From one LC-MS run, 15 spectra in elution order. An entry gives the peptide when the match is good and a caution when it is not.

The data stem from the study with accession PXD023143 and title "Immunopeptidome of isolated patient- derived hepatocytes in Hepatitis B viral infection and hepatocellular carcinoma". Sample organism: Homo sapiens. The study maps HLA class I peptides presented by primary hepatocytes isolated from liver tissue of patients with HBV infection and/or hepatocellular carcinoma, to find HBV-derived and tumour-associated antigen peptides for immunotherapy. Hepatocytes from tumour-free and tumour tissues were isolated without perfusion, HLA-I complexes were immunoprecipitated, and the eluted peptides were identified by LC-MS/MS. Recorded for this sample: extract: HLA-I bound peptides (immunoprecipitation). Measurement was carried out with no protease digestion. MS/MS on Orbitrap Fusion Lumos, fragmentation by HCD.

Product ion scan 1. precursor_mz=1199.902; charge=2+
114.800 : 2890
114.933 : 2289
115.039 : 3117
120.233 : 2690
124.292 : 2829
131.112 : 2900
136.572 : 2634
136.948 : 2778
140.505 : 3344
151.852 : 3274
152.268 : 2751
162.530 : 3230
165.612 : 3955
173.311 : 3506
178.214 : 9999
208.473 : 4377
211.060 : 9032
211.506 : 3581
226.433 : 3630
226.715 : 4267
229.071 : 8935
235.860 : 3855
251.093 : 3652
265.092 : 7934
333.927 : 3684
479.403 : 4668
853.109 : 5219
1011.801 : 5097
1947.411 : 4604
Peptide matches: no reliable match

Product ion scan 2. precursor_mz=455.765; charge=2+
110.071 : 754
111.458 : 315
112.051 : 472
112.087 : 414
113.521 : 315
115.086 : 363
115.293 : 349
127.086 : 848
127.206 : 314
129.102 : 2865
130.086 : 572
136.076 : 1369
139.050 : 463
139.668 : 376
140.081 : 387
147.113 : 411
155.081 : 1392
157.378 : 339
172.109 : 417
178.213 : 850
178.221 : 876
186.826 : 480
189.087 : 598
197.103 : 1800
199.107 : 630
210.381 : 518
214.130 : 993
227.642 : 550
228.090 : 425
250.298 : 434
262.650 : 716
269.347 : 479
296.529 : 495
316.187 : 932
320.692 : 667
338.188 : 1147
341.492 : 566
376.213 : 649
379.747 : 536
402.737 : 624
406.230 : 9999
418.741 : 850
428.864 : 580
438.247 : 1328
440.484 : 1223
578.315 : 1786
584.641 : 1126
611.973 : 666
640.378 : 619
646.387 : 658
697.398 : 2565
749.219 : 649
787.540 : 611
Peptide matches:
- GRGPARPTV [65%]
Fragment matches: 112.087 is imm R-NH3 | 197.103 is b2-NH3 | 214.130 is b2 | 227.642 is y4-H2O²⁺ | 316.187 is y3 | 320.692 is y6²⁺ | 338.188 is b7-NH3²⁺ | 418.741 is y8-NH3²⁺ | 578.315 is b6-NH3 | 640.378 is y6 | 697.398 is y7

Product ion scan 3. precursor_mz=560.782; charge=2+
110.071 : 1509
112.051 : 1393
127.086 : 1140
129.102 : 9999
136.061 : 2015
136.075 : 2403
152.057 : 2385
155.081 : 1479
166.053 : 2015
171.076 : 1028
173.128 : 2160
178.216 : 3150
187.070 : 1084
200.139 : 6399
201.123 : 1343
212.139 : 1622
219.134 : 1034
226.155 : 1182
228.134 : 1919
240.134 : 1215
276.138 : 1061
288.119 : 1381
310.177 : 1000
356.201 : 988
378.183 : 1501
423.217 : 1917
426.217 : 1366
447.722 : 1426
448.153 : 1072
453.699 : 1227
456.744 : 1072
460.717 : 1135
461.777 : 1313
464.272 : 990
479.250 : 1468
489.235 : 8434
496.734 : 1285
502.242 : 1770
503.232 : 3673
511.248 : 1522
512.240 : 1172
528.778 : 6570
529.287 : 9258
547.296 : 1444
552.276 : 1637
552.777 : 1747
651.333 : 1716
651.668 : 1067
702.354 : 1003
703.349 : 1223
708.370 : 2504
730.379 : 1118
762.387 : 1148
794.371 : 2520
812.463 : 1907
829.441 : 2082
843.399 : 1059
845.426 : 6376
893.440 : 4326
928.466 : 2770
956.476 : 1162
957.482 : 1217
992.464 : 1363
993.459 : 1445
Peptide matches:
- KM(ox)HARDFTV [95%]
PTMs: oxidation on M2; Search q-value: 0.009
Fragment matches: 110.071 is imm H | 201.123 is y2-H2O | 212.139 is b2-CH4SO | 219.134 is y2 | 276.138 is b2 | 378.183 is b6²⁺ | 423.217 is y7²⁺ | 496.734 is y8²⁺ | 502.242 is b8²⁺ | 708.370 is y6 | 845.426 is y7 | 928.466 is y8-CH4SO | 992.464 is y8 | 993.459 is y8 iso1

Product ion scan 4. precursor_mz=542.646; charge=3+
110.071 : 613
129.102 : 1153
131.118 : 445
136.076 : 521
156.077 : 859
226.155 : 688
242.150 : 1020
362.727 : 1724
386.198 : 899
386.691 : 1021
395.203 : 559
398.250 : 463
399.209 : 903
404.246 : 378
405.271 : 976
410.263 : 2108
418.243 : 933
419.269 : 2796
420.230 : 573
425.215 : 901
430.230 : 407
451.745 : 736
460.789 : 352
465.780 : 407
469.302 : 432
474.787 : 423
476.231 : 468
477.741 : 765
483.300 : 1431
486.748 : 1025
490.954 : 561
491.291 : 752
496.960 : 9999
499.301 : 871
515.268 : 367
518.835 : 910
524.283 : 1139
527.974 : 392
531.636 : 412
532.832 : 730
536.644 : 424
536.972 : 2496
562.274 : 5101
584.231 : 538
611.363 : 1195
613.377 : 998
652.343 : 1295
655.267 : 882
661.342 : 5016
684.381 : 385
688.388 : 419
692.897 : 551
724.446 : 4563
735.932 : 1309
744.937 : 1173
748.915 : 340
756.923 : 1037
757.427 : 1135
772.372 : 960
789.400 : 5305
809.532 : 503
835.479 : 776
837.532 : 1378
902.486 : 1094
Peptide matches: unassigned

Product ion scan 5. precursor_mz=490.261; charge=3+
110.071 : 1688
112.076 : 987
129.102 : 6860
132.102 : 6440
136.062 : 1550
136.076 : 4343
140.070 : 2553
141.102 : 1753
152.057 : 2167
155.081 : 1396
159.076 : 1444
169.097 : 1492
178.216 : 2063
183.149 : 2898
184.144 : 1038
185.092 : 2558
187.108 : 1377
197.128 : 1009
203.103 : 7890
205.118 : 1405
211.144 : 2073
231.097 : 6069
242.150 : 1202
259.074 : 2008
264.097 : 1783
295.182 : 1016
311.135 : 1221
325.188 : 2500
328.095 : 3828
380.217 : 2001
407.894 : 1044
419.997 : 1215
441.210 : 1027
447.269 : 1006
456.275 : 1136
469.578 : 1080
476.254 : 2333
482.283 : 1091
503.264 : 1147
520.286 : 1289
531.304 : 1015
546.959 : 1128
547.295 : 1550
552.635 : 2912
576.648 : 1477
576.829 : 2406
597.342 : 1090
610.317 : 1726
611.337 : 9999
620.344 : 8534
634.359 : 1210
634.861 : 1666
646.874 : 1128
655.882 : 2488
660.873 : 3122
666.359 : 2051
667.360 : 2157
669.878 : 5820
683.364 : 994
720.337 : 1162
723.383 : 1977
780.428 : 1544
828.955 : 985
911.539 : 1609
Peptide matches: unknown

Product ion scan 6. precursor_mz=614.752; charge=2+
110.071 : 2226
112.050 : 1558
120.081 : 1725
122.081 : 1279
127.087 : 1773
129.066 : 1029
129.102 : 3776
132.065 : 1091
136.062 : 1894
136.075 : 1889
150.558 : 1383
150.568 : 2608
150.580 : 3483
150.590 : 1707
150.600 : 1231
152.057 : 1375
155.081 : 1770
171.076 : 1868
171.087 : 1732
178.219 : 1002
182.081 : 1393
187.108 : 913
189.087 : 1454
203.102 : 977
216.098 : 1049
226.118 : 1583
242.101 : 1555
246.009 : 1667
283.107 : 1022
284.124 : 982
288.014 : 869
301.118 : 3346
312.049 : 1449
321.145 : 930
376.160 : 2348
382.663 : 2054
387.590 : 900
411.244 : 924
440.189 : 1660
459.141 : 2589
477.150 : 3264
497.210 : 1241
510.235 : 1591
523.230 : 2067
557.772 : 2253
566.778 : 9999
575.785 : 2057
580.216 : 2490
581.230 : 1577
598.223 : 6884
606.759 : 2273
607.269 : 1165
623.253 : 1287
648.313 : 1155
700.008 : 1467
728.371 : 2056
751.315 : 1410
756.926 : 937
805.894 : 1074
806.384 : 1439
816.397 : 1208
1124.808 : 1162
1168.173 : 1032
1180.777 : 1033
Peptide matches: unassigned

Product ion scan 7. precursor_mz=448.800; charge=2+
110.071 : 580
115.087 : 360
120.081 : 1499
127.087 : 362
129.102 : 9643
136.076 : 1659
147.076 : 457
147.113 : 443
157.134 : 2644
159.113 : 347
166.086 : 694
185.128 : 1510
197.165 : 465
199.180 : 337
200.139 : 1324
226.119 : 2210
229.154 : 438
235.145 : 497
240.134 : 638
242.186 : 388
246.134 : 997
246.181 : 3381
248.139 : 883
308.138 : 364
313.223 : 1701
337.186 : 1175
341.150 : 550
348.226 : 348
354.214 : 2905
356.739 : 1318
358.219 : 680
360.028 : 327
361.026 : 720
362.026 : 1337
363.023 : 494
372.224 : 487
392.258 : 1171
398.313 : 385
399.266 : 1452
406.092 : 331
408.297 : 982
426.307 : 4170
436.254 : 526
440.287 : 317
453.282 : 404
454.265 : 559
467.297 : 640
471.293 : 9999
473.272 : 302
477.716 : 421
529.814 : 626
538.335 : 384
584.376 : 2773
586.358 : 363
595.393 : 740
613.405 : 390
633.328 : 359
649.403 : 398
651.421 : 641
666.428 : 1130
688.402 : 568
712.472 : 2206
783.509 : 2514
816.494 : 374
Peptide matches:
- LAKIPQKV [90%]
PTMs: none; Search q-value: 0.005
Fragment matches: 157.134 is a2 | 185.128 is b2 | 200.139 is internal AK | 226.119 is internal PQ | 229.154 is y2-NH3 | 242.186 is internal KI | 246.181 is y2 | 313.223 is b3 | 348.226 is y6-NH3²⁺ | 354.214 is internal PQK | 356.739 is y6²⁺ | 392.258 is y7²⁺ | 398.313 is a4 | 408.297 is b4-H2O | 426.307 is b4 | 440.287 is precursor-NH3²⁺ | 453.282 is y4-H2O | 454.265 is y4-NH3 | 467.297 is internal KIPQ | 471.293 is y4 | 584.376 is y5 | 651.421 is b6 | 712.472 is y6 | 783.509 is y7

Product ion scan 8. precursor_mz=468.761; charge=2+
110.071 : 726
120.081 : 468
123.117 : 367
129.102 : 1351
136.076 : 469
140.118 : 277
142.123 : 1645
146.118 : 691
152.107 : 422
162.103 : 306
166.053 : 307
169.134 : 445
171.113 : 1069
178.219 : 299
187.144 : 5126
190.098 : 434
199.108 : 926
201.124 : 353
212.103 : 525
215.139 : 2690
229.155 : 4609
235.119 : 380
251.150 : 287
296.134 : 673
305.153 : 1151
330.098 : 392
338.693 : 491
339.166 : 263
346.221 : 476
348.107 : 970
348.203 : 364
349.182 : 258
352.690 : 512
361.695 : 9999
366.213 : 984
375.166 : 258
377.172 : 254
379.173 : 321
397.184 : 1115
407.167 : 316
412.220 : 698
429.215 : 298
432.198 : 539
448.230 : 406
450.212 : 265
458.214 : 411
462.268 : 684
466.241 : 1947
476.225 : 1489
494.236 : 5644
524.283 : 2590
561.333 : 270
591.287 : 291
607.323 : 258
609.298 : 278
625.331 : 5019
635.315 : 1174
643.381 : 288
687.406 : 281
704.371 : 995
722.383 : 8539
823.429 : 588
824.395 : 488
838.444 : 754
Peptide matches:
- ITPTGTHPL [95%]
PTMs: none; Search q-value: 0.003; Protein's organism: Homo sapiens
Fragment matches: 110.071 is imm H | 171.113 is internal TP-CO | 187.144 is a2 | 199.108 is internal TP | 215.139 is b2 | 229.155 is y2 | 235.119 is internal HP | 296.134 is internal GTH | 348.203 is y3-H2O | 352.690 is y7-H2O²⁺ | 361.695 is y7²⁺ | 366.213 is y3 | 397.184 is internal TGTH | 412.220 is y8²⁺ | 494.236 is internal PTGTH | 524.283 is y5 | 591.287 is internal PTGTHP | 607.323 is y6-H2O | 625.331 is y6 | 704.371 is y7-H2O | 722.383 is y7 | 823.429 is y8

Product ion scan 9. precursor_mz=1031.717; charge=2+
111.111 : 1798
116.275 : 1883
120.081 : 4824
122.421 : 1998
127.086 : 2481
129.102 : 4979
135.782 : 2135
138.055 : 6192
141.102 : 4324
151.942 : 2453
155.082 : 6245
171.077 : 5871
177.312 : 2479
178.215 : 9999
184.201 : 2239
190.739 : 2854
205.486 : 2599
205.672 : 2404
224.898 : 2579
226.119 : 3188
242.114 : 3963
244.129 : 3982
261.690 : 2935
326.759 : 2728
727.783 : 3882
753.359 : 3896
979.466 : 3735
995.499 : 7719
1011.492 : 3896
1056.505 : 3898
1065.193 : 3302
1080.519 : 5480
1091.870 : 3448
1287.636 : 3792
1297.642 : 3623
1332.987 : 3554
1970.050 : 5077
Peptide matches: unidentified

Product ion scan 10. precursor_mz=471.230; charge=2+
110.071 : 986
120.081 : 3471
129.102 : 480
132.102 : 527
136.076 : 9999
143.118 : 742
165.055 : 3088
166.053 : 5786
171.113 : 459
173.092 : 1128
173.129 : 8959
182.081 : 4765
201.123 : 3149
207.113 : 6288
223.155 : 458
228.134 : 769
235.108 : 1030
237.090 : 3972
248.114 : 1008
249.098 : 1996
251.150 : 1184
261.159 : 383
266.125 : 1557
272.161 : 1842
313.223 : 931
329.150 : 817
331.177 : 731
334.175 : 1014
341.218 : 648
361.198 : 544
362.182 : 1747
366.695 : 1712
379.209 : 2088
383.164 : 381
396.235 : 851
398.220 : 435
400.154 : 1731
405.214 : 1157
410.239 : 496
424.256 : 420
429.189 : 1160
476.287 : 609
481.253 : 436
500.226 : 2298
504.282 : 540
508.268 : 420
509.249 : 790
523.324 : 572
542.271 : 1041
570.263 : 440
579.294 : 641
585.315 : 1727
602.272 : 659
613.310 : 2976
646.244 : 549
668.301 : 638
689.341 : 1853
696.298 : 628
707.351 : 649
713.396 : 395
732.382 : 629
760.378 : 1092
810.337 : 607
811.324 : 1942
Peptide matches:
- AYQHLFY [80%]
Fragment matches: 110.071 is imm H | 120.081 is imm F | 136.076 is imm Y | 182.081 is y1 | 207.113 is a2 | 235.108 is b2 | 329.150 is y2 | 379.209 is internal QHL | 398.220 is internal HLF | 429.189 is internal YQH | 500.226 is b4 | 542.271 is internal YQHL | 579.294 is y4 | 585.315 is a5 | 613.310 is b5 | 707.351 is y5 | 732.382 is a6 | 760.378 is b6

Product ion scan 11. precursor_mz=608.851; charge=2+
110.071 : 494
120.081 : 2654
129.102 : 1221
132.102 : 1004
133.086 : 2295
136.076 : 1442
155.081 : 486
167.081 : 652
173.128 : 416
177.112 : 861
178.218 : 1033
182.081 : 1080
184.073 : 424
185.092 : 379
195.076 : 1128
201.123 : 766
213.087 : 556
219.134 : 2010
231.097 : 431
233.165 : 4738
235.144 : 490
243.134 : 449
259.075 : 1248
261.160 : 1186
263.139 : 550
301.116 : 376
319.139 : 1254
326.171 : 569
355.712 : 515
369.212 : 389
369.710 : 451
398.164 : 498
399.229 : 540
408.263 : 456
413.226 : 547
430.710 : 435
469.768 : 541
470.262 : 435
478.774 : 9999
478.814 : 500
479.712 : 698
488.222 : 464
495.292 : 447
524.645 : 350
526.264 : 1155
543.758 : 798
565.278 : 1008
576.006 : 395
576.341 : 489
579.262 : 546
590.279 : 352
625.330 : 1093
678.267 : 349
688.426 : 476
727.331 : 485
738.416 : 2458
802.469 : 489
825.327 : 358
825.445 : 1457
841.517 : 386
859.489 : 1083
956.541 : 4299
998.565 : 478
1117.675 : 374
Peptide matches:
- FLPGNEKVLSL [98%]
PTMs: none; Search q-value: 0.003; Protein's organism: Homo sapiens
Fragment matches: 120.081 is imm F | 132.102 is y1 | 155.081 is internal PG | 201.123 is y2-H2O | 219.134 is y2 | 233.165 is a2 | 261.160 is b2 | 301.116 is internal GNE | 398.164 is internal PGNE | 469.768 is y9-H2O²⁺ | 470.262 is y9-NH3²⁺ | 478.774 is y9²⁺ | 526.264 is internal PGNEK | 625.330 is internal PGNEKV | 688.426 is y6 | 802.469 is y7 | 859.489 is y8 | 956.541 is y9 | 998.565 is b9

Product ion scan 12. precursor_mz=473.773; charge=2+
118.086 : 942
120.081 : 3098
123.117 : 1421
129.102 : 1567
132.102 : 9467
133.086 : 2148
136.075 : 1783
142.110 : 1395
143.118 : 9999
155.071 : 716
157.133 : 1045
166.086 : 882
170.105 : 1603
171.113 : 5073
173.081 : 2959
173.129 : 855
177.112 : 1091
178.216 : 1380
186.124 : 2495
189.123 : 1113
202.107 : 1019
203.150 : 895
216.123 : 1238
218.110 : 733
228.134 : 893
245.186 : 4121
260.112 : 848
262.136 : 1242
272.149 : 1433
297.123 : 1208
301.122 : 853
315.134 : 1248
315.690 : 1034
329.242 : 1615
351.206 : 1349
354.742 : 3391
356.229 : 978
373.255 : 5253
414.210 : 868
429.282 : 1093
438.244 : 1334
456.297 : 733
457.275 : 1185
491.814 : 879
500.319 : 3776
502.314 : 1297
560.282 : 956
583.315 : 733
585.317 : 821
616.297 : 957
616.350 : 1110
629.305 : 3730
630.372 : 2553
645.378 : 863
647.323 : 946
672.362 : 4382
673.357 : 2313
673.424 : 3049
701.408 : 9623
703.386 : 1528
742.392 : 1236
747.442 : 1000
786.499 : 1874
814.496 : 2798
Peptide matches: none found

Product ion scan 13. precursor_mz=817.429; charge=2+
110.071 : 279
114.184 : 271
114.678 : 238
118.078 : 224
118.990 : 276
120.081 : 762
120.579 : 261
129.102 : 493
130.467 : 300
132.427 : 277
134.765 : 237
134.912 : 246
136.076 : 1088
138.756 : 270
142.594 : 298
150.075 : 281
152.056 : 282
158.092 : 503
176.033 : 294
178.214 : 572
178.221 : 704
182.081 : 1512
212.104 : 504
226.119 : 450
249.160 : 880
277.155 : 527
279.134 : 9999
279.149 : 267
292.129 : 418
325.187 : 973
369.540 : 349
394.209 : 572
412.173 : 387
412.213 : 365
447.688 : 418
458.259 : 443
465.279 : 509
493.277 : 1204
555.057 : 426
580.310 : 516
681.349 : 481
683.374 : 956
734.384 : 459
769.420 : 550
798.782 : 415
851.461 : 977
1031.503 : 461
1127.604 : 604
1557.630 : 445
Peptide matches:
- IYPAPQVSTAVVEPY [85%]
PTMs: none; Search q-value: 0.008
Fragment matches: 136.076 is imm Y | 182.081 is y1 | 226.119 is internal PQ | 249.160 is a2 | 277.155 is b2 | 279.134 is y2 | 325.187 is internal PQV | 394.209 is internal PAPQ | 493.277 is internal PAPQV | 580.310 is internal PAPQVS | 769.420 is b7 | 1127.604 is b11

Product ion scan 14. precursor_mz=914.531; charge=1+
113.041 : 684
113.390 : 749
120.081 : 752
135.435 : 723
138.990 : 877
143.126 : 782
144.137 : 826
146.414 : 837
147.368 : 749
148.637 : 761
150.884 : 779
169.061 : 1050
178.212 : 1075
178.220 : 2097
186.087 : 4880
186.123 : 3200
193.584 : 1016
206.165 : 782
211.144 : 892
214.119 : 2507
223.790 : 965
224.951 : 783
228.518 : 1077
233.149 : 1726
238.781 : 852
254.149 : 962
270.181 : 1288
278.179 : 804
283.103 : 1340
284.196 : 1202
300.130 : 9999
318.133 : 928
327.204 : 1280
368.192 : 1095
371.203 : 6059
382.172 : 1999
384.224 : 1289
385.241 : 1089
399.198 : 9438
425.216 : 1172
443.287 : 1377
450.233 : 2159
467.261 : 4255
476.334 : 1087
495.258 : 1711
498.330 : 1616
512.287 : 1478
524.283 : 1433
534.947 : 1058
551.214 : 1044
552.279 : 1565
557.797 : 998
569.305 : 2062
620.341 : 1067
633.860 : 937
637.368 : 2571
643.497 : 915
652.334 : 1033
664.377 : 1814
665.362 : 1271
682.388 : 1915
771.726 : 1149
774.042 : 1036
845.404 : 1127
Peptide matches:
- NVQGLGITI [95%]
PTMs: none; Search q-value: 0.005; Protein's organism: Homo sapiens
Fragment matches: 186.123 is a2 | 214.119 is b2 | 233.149 is y2 | 284.196 is internal LGI | 371.203 is a4 | 382.172 is b4-NH3 | 385.241 is y4-H2O | 399.198 is b4 | 495.258 is b5-NH3 | 498.330 is y5-H2O | 512.287 is b5 | 552.279 is b6-NH3 | 569.305 is b6 | 664.377 is b7-H2O | 665.362 is b7-NH3 | 682.388 is b7

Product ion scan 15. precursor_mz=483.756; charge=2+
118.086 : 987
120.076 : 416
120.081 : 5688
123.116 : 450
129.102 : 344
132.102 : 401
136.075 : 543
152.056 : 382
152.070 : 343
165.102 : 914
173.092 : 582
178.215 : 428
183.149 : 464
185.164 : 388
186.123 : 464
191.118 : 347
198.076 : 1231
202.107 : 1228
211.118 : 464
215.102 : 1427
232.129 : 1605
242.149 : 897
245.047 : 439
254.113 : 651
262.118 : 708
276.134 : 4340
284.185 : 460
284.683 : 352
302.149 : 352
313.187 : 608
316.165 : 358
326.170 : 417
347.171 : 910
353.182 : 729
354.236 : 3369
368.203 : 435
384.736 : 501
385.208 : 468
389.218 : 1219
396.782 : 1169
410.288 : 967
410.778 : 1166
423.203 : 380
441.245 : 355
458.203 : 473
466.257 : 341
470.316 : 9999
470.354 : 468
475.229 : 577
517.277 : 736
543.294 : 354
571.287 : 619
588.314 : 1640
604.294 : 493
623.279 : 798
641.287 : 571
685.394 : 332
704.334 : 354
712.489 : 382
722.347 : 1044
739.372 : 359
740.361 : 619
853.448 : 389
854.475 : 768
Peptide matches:
- FQIQAFNV [95%]
PTMs: none; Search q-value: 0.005; Protein's organism: Homo sapiens
Fragment matches: 118.086 is y1 | 120.081 is imm F | 215.102 is y2-NH3 | 232.129 is y2 | 276.134 is b2 | 313.187 is internal IQA | 347.171 is internal QAF | 389.218 is b3 | 441.245 is internal QIQA | 517.277 is b4 | 571.287 is b5-NH3 | 588.314 is b5